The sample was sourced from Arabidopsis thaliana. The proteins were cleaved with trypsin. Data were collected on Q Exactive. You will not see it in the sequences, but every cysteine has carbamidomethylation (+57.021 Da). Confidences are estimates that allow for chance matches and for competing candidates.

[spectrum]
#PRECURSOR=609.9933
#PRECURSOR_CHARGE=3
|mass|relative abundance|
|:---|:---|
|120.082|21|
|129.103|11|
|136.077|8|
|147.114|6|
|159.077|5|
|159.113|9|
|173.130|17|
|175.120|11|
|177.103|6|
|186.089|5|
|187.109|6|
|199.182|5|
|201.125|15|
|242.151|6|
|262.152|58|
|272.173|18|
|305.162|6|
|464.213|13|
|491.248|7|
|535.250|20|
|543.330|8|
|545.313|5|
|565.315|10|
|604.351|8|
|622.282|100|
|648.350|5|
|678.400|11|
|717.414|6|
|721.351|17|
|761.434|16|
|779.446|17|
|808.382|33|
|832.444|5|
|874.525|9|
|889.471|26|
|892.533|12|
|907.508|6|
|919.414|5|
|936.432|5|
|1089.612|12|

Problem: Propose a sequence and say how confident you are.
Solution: LSLNHLTLQSVSASDSR [99%]

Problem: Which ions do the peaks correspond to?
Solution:
| m/z | ion |
|---|---|
| 159.077 | internal-SA |
| 159.113 | internal-SV-CO |
| 173.130 | a2 |
| 175.120 | y1 |
| 187.109 | internal-SV |
| 201.125 | b2 |
| 242.151 | internal-LQ |
| 262.152 | y2 |
| 464.213 | y4 |
| 535.250 | y5 |
| 545.313 | b10-H2O^2+ |
| 565.315 | b5 |
| 622.282 | y6 |
| 678.400 | b6 |
| 721.351 | y7 |
| 761.434 | b7-H2O |
| 779.446 | b7 |
| 808.382 | y8 |
| 874.525 | b8-H2O |
| 892.533 | b8 |
| 919.414 | y9-NH3 |
| 936.432 | y9 |
| 1089.612 | b10-H2O |

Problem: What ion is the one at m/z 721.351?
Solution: The m/z 721.351 peak is y7, meaning the last 7 residues (VSASDSR), charge 1+.